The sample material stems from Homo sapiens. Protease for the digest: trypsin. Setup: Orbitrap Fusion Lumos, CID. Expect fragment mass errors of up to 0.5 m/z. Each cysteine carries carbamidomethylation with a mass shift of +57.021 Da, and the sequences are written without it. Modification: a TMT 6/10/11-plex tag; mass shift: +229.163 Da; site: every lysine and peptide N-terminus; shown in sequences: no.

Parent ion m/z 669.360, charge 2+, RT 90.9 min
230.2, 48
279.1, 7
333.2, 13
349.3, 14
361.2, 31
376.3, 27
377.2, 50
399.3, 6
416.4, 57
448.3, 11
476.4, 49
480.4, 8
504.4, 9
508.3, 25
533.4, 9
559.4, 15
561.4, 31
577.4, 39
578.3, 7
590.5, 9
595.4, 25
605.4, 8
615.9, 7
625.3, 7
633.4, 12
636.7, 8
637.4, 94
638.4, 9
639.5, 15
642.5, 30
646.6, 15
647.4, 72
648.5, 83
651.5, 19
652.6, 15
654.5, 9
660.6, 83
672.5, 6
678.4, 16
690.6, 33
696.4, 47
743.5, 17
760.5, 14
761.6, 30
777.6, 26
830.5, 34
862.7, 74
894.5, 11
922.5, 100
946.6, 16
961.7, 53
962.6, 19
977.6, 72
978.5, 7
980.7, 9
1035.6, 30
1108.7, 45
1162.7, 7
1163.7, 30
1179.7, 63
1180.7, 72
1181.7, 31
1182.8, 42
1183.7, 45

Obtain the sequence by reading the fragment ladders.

Precursor (2+) at m/z 669.360: neutral mass 1336.705 Da.

For the y series, read from the C-terminus and start from water plus a proton (19.018):
y? 416.4: +397.4 = residues not identified by this step
y? 642.5: +226.1 = perhaps E + P, or L/I + L/I (order unknown)
y? 743.5: +101.0 = T
y? 830.5: +87.0 = S
y? 977.6: +147.1 = F
Subtracting the last y ion from MH+: 360.1 = M with the terminal +229.16

The b series is read from the N-terminus and starts from a proton (1.007):
b1 361.2: +360.2 = M with the terminal +229.16
b2 508.3: +147.1 = F
b3 595.4: +87.1 = S
b4 696.4: +101.0 = T
b6 922.5: +226.1 = perhaps E + P, or L/I + L/I (order unknown)
b7 1035.6: +113.1 = L/I
b8 1163.7: +128.1 = Q
Delta (MH+ - H2O - last b): 156.0 = R

These steps get as far as MFST<226.1>LQR, leaving the gaps open. Mass does not tell L from I, so L stands for either.

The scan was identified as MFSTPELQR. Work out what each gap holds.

PE weighs 226.095, for the gap of 226.1.
The whole peptide comes to 1336.701 Da, against 1336.705 measured.

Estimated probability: 99%
Ions assigned: y3 +LQR 416.4, y5 +PE 642.5, y6 +T 743.5, y7 +S 830.5, y8 +F 977.6, b1 +M 361.2, b2 +F 508.3, b3 +S 595.4, b4 +T 696.4, b6 +PE 922.5, b7 +L 1035.6, b8 +Q 1163.7, y3-NH3 399.3, y5-NH3 625.3, b3-H2O 577.4, b4-H2O 678.4, a1 333.2, a2 480.4, a6 894.5, precursor-H2O++ 660.6, y8 isotope 978.5